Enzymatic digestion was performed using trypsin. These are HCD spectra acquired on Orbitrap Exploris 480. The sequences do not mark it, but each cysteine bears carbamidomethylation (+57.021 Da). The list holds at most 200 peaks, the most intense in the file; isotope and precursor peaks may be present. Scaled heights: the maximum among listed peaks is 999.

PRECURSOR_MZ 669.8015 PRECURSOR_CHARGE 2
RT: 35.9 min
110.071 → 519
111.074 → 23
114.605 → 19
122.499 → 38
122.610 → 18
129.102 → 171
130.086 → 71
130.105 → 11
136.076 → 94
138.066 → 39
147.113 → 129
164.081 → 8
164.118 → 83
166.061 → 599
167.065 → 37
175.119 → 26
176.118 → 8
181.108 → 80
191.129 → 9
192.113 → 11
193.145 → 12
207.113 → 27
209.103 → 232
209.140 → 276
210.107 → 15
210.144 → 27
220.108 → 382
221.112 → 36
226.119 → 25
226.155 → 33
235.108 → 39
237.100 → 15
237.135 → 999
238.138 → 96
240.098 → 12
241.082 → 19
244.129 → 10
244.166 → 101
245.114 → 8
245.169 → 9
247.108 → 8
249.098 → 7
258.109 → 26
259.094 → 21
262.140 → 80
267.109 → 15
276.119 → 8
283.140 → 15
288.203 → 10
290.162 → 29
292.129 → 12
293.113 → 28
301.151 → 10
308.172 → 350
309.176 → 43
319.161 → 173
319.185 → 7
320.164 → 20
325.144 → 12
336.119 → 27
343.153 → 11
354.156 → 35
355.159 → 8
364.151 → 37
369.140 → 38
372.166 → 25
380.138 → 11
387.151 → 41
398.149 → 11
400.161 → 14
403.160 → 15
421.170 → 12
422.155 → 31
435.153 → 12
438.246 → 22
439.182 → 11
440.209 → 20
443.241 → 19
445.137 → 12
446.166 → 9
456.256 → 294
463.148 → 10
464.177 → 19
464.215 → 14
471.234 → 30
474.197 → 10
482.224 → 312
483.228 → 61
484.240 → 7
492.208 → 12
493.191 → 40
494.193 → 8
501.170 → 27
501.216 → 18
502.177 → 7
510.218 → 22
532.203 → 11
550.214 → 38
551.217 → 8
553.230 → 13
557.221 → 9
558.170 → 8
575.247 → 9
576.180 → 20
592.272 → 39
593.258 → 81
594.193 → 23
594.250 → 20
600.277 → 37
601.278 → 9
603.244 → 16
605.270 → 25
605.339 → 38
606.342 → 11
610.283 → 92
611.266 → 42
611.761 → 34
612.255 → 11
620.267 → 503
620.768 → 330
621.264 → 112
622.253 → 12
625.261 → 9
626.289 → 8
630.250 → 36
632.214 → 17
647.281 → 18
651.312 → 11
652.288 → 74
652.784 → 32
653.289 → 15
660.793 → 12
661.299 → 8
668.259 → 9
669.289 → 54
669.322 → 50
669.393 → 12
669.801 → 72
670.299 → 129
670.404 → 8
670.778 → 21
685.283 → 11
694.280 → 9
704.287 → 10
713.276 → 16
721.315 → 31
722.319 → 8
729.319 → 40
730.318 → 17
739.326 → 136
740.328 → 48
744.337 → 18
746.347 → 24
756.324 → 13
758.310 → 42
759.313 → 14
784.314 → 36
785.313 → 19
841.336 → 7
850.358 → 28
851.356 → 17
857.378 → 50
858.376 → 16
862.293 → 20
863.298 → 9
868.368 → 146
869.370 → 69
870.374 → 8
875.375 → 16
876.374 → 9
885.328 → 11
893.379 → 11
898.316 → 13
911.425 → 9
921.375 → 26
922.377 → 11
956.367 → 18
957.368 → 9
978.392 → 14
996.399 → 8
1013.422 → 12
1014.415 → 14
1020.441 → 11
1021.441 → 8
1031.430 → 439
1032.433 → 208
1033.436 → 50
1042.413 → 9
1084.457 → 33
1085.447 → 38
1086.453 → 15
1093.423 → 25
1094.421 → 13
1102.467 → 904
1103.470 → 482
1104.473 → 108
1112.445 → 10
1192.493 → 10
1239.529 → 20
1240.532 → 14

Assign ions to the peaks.
110.071 = Imm-H, 111.074 = Imm-H 13C, 129.102 = y1-H2O, 130.086 = y1-NH3, 130.105 = y1-H2O 13C, 136.076 = Imm-Y, 147.113 = y1, 181.108 = int(HA-CO), 207.113 = int(AY-CO), 209.103 = int(HA), 209.140 = a2, 210.107 = int(HA) 13C, 210.144 = a2 13C, 235.108 = int(AY), 237.135 = b2, 238.138 = b2 13C, 240.098 = int(EQ-H2O), 241.082 = int(EE-H2O), 244.129 = y2-H2O, 245.114 = y2-NH3, 258.109 = int(EQ), 259.094 = int(EE), 262.140 = y2, 290.162 = b3-H2O, 292.129 = int(QY), 293.113 = int(YE), 301.151 = y3-H2O, 308.172 = b3, 309.176 = b3 13C, 319.161 = y3, 320.164 = y3 13C, 336.119 = int(YGD), 364.151 = int(AYE), 369.140 = int(EEQ-H2O), 372.166 = int(HAY), 387.151 = int(EEQ), 403.160 = int(EQY-H2O), 421.170 = int(EQY), 422.155 = int(YEE), 443.241 = a4, 464.177 = int(QYGD), 464.215 = y4-H2O, 471.234 = b4, 482.224 = y4, 483.228 = y4 13C, 493.191 = int(AYEE), 494.193 = int(AYEE) 13C, 550.214 = int(YEEQ), 551.217 = int(YEEQ) 13C, 592.272 = y5-H2O, 593.258 = y5-NH3, 600.277 = b5, 601.278 = b5 13C, 610.283 = y5, 611.266 = y10-H2O²⁺, 620.267 = y10²⁺, 620.768 = y10²⁺ 13C, 621.264 = y10²⁺ 13C2, 660.793 = precursor-H2O²⁺, 661.299 = precursor-H2O²⁺ 13C, 669.801 = precursor²⁺, 721.315 = y6-H2O, 722.319 = y6-H2O 13C, 729.319 = b6, 730.318 = b6 13C, 739.326 = y6, 740.328 = y6 13C, 850.358 = y7-H2O, 851.356 = y7-H2O 13C, 857.378 = b7, 858.376 = b7 13C, 868.368 = y7, 869.370 = y7 13C, 870.374 = y7 13C2, 1013.422 = y8-H2O, 1020.441 = b8, 1021.441 = b8 13C, 1031.430 = y8, 1032.433 = y8 13C, 1033.436 = y8 13C2, 1084.457 = y9-H2O, 1085.447 = y9-NH3, 1086.453 = y9-NH3 13C, 1102.467 = y9, 1103.470 = y9 13C, 1104.473 = y9 13C2, 1192.493 = b10, 1239.529 = y10, 1240.532 = y10 13C

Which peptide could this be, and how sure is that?
1. VHAYEEQYGDK, probability 0.99

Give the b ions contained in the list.
b2, b3, b4, b5, b6, b7, b8 and b10.

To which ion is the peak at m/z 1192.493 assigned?
You are looking at b10 at m/z 1192.493, which corresponds to the first 10 residues (VHAYEEQYGD), charge 1+.

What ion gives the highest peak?
Ion: b2. m/z: 237.135. Corresponds to the first 2 residues (VH), charge 1+.